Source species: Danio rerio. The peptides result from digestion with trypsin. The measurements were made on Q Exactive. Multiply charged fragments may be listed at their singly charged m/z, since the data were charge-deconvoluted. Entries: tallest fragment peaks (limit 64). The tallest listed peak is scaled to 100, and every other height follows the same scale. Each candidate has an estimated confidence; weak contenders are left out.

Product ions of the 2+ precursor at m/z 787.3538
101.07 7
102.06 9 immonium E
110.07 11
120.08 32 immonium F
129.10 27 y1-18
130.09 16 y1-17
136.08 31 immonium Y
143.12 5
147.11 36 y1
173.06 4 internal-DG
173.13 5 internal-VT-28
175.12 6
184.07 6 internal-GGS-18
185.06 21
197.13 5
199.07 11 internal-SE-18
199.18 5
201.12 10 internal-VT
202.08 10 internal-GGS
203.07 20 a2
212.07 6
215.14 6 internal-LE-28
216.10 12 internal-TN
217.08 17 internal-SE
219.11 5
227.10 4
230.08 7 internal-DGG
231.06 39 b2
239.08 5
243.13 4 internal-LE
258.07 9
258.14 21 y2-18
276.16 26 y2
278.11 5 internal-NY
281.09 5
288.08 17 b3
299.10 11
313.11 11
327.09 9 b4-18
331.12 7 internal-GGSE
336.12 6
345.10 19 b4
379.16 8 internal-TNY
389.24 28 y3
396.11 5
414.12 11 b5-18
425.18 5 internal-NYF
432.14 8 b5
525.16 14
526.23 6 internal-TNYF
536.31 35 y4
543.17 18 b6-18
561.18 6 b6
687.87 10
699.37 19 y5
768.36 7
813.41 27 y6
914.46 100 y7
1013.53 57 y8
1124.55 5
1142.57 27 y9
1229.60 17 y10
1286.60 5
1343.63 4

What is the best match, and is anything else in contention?
DDGGSEVTNYFLEK
Confidence in the match: very high
Could also be: nothing close